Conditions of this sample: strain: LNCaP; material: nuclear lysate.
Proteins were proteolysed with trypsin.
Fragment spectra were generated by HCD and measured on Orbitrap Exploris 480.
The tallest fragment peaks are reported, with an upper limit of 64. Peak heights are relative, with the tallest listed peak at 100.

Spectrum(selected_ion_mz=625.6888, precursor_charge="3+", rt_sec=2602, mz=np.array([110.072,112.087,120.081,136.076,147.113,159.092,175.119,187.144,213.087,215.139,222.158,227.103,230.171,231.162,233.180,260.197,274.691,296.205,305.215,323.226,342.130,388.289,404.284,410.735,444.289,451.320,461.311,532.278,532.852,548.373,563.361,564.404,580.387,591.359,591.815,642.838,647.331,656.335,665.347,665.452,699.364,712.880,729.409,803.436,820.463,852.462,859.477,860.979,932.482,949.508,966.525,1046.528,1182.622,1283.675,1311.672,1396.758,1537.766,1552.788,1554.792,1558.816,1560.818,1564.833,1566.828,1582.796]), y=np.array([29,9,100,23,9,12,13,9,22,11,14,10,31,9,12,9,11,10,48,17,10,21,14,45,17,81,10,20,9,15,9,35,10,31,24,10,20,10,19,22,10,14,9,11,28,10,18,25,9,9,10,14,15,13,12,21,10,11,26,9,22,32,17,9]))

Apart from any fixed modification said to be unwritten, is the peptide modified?
Yes, the peptide carries a TMTpro tag on the N-terminus and a TMTpro tag on K10.

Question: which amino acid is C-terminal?
Lysine [K].

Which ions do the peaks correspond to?
imm(R-NH3) at 112.087, imm(F) at 120.081, int(TL-CO) at 187.144, int(PD) at 213.087, int(TL) at 215.139, b1(2+) at 231.162, whole tag at 305.215, int(PDE) at 342.130, b4(2+) at 410.735, y1 at 451.320, b1 at 461.311, b6(2+) at 532.278, y2 at 564.404, a2 at 580.387, b2-NH3 at 591.359, b8-H2O(2+) at 647.331, b8(2+) at 656.335, y3 at 665.452, y9-NH3(2+) at 699.364, b9(2+) at 712.880, b4-NH3 at 803.436, b4 at 820.463, b5-NH3 at 932.482, b5 at 949.508, b6-NH3 at 1046.528, a8 at 1283.675, b8 at 1311.672, y9-H2O at 1396.758

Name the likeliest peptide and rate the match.
1. (+304.21)-RFPDENFTLK(+304.21) (confidence 99%)

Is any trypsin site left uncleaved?
Missed after R1; count 1.